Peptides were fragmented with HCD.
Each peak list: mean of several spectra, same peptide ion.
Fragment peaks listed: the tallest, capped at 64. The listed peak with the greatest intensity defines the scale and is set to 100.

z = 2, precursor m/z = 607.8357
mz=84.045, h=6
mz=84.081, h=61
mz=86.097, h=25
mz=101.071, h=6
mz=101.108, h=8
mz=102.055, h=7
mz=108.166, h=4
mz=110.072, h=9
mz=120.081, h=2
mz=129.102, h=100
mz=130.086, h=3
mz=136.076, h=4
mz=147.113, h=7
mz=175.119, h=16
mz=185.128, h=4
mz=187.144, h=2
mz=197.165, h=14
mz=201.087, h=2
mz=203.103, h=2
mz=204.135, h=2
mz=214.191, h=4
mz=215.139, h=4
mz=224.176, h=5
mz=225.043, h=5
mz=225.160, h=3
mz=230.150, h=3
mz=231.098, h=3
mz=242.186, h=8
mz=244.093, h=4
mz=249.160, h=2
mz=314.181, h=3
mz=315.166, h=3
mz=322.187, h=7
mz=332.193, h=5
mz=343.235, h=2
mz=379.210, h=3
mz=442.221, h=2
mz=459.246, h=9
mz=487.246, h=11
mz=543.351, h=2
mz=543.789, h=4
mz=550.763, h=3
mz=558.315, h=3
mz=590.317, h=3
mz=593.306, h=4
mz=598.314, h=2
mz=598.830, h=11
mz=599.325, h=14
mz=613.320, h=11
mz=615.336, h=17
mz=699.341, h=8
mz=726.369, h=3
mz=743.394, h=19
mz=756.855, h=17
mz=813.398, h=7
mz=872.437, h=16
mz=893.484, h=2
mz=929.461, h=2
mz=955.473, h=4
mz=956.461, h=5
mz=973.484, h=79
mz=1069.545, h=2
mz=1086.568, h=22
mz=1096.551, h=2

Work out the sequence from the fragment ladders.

With m/z 607.8357 and charge 2+, the precursor has a neutral mass of 1213.657 Da.

Series: y; read from: C-terminus; start: water plus a proton (19.018):
y1 175.119: +156.101 = R
y2 322.187: +147.068 = F
y3 459.246: +137.059 = H
y4 558.315: +99.069 = V
y5 615.336: +57.021 = G
y6 743.394: +128.058 = Q
y7 872.437: +129.043 = E
y8 973.484: +101.047 = T
y9 1086.568: +113.084 = L/I
What is left from the last y ion to MH+: 128.10 = K

The b ladder begins at 1.007 (a proton) and is read from the N-terminus:
b2 242.186: +241.179 = tentatively K + L/I, order unknown
b3 343.235: +101.049 = T
b? 893.484: +550.249 = an unassigned stretch
Mass difference, last b ion to MH+ minus H2O: 303.17 = tentatively F + R, order unknown

Spectrum assigned to KITEQGVHFR (calc. 1213.657 Da). The mass differences alone cannot distinguish L from I.

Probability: 99%
Assigned peaks: y1 175.119, y2 322.187, y3 459.246, y4 558.315, y5 615.336, y6 743.394, y7 872.437, y8 973.484, y8(2+) 487.246, y9 1086.568, y9(2+) 543.789, b2 242.186, b3 343.235, b8 893.484, y3-NH3 442.221, y5-NH3 598.314, y6-NH3 726.369, y8-H2O 955.473, y8-NH3 956.461, y9-NH3 1069.545, b2-H2O 224.176, b2-NH3 225.160, a1 101.108, a2 214.191, precursor-H2O(2+) 598.830, precursor-NH3(2+) 599.325, int(IT-CO) 187.144, int(TE-CO) 203.103, int(IT) 215.139, int(TE) 231.098, imm E-H2O 84.045, imm K-NH3 84.081, imm L/I 86.097, imm Q 101.071, imm E 102.055, imm H 110.072, imm F 120.081